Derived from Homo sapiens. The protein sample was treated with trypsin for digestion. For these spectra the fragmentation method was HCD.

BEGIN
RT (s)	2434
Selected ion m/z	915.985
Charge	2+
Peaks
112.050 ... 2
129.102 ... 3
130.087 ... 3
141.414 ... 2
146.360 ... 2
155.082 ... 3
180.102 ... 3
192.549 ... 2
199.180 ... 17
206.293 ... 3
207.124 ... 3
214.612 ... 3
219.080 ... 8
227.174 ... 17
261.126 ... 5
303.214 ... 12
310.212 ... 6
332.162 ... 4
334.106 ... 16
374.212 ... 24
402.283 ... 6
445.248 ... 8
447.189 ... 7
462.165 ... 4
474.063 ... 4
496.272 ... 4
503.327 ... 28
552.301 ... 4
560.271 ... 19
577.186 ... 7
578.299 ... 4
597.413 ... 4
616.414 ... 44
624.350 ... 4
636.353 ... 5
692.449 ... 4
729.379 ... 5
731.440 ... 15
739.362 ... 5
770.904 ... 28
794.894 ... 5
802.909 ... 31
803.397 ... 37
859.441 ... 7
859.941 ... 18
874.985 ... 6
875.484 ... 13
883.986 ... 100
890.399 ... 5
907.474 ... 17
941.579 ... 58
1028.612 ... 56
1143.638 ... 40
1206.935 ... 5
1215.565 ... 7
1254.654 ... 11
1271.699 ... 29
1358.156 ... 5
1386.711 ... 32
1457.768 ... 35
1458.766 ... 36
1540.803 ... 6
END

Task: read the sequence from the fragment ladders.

The precursor at m/z 915.985, charge 2+, has a neutral mass of 1829.955 Da.

y ions in order from the C-terminus, measured from water plus a proton (19.018):
y2 303.214: +284.196 = a gap (could be K + R, in either order)
y3 402.283: +99.069 = V
y4 503.327: +101.044 = T
y5 616.414: +113.087 = L/I
y6 731.440: +115.026 = D
y8 941.579: +210.139 = a gap (could be L/I + P, in either order)
y9 1028.612: +87.033 = S
y10 1143.638: +115.026 = D
y11 1271.699: +128.061 = Q
y12 1386.711: +115.012 = D
y13 1457.768: +71.057 = A
From the last y ion up to MH+: 373.19 = a gap, not read here

b series read N-terminus first; origin at a proton (1.007):
b2 227.174: +226.167 = tentatively L/I + L/I
b3 374.212: +147.038 = M(+15.99)
b4 445.248: +71.036 = A
b5 560.271: +115.023 = D
b(n) 890.399: +330.128 = a gap, not read here
b(n) 1215.565: +325.166 = a gap, not read here

Sequence with mass gaps: [gap 226.167]M(+15.99)ADQDS[gap 210.139]DLTV[gap 284.196]. Read L as L or I.

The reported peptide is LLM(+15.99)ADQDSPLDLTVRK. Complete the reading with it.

LL accounts for the 226.167 gap (calc. 226.168).
PL accounts for the 210.139 gap (calc. 210.137).
RK accounts for the 284.196 gap (calc. 284.196).
Peptide mass: 1829.956 Da (calculated).

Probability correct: 0.99
Labelled peaks:
129.102	y1-H2O
130.087	y1-NH3
199.180	a2
219.080	int M(+15.99)A
227.174	b2
261.126	int LM(+15.99)
303.214	y2
310.212	b3-CH4SO
332.162	int LM(+15.99)A
334.106	int M(+15.99)AD
374.212	b3
402.283	y3
445.248	b4
447.189	int LM(+15.99)AD
462.165	int M(+15.99)ADQ
503.327	y4
560.271	b5
616.414	y5
636.353	y11++
729.379	y13++
731.440	y6
739.362	b7-CH4SO
770.904	y14-CH4SO++
802.909	y14++
859.441	y15++
883.986	parent-CH4SO++
890.399	b8
907.474	parent-NH3++
941.579	y8
1028.612	y9
1143.638	y10
1215.565	b11
1254.654	y11-NH3
1271.699	y11
1386.711	y12
1457.768	y13
1458.766	y13 13C
1540.803	y14-CH4SO